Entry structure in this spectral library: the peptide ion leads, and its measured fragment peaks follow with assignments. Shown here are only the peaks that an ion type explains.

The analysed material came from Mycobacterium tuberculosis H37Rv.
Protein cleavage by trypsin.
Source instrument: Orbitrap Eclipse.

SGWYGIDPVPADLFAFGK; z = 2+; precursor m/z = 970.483
```
136.076 [11%] [Imm-Y]
159.092 [46%] [Imm-W]
204.134 [7%] [y2]
221.092 [5%] [int(YG)]
244.108 [6%] [int(GW)]
284.125 [8%] [int(PAD)]
331.141 [52%] [b3]
351.204 [9%] [y3]
397.209 [7%] [int(PADL)]
407.172 [4%] [int(GWY)]
422.241 [11%] [y4]
449.204 [25%] [int(YGID)]
466.210 [7%] [a4]
483.261 [5%] [y9++]
494.205 [11%] [b4]
523.232 [15%] [a5]
533.219 [6%] [b5-H2O]
544.278 [8%] [int(PADLF)]
551.227 [27%] [b5]
569.309 [16%] [y5]
615.317 [15%] [int(PADLFA)]
636.314 [14%] [a6]
646.296 [3%] [b6-H2O]
664.312 [12%] [b6]
682.395 [19%] [y6]
779.339 [4%] [b7]
797.418 [7%] [y7]
947.491 [4%] [y9-H2O]
965.511 [100%] [y9]
975.465 [5%] [b9]
1064.573 [4%] [y10]
1161.631 [99%] [y11]
1259.625 [5%] [y12-NH3]
1276.657 [48%] [y12]
1389.743 [8%] [y13]
1446.763 [16%] [y14]
```
Reliability: 0.99

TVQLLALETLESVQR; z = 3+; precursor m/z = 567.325
```
173.128 [48%] [a2]
175.119 [19%] [y1]
187.144 [15%] [int(TL-CO)]
197.128 [6%] [int(TL-H2O)]
201.124 [19%] [b2]
214.155 [7%] [int(QL-CO)]
215.140 [9%] [int(TL)]
242.150 [13%] [int(QL)]
243.134 [8%] [int(LE)]
286.152 [6%] [y2-NH3]
298.214 [5%] [int(LLA)]
303.179 [12%] [y2]
329.183 [15%] [b3]
355.237 [8%] [int(QLL)]
402.245 [13%] [y3]
424.254 [10%] [b4-H2O]
442.266 [15%] [b4]
471.272 [5%] [y4-H2O]
489.279 [58%] [y4]
555.351 [10%] [b5]
600.314 [11%] [y5-H2O]
608.382 [16%] [b6-H2O]
618.322 [100%] [y5]
626.390 [20%] [b6]
731.407 [36%] [y6]
739.473 [6%] [b7]
814.450 [7%] [y7-H2O]
832.455 [43%] [y7]
943.485 [12%] [y8-H2O]
961.496 [17%] [y8]
1056.576 [8%] [y9-H2O]
1074.580 [7%] [y9]
1127.601 [7%] [y10-H2O]
1258.708 [6%] [y11]
```
Reliability: 0.99